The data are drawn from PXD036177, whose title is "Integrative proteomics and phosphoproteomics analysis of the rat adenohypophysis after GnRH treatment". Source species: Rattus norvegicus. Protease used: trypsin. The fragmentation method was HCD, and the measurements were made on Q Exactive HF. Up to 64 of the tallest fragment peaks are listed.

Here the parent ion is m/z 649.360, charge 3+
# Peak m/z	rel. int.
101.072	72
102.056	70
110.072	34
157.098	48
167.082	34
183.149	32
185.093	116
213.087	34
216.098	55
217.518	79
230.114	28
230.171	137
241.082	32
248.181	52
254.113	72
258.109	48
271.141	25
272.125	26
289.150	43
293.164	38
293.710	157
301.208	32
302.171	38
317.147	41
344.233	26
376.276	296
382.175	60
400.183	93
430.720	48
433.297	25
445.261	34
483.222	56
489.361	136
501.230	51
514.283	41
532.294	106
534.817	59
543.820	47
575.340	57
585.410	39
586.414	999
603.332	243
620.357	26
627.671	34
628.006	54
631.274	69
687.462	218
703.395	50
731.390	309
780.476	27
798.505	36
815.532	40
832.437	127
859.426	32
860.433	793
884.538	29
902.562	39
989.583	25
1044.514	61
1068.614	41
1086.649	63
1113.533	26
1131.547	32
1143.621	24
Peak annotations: 376.276 -> y1 +K[TMT6plex]; 489.361 -> y2 +L; 586.414 -> y3 +P; 293.710 -> y3 2+; 687.462 -> y4 +T; 344.233 -> y4 2+; 902.562 -> y6 +SQ; 989.583 -> y7 +S; 543.820 -> y8 2+ +P; 301.208 -> b1 +[TMT6plex]-A; 445.261 -> b3 +GS; 532.294 -> b4 +S; 603.332 -> b5 +A; 731.390 -> b6 +Q; 860.433 -> b7 +E; 1044.514 -> b9 +PS; 1131.547 -> b10 +S; 884.538 -> y6-H2O; 534.817 -> y8-H2O 2+; 514.283 -> b4-H2O; 1113.533 -> b10-H2O; 575.340 -> a5; 703.395 -> a6; 832.437 -> a7; 157.098 -> internal PS-CO; 167.082 -> internal PS-H2O; 185.093 -> internal PS; 216.098 -> internal SQ; 230.114 -> internal QT; 254.113 -> internal PSS-H2O; 258.109 -> internal QE; 272.125 -> internal PSS; 317.147 -> internal SQT; 400.183 -> internal PSSQ; 501.230 -> internal PSSQT; 101.072 -> immonium Q; 102.056 -> immonium E; 230.171 -> cleaved tag
Proposed peptides:
1. [TMT6plex]-AGSSAQEPSSQTPLK[TMT6plex] | secure
Modified residues: a TMT 6/10/11-plex tag on the N-terminus and a TMT 6/10/11-plex tag on K15 | Elemental formula: C77[13C]8H142N20[15N]2O29 | Monoisotopic mass: 1945.0522 Da | Matched intensity: 82% | Backbone bonds with an ion: 13 of 14 | Taxon: Rattus norvegicus | Observed mass: 1945.058 Da | Order not fixed by the main ion series: G2-S3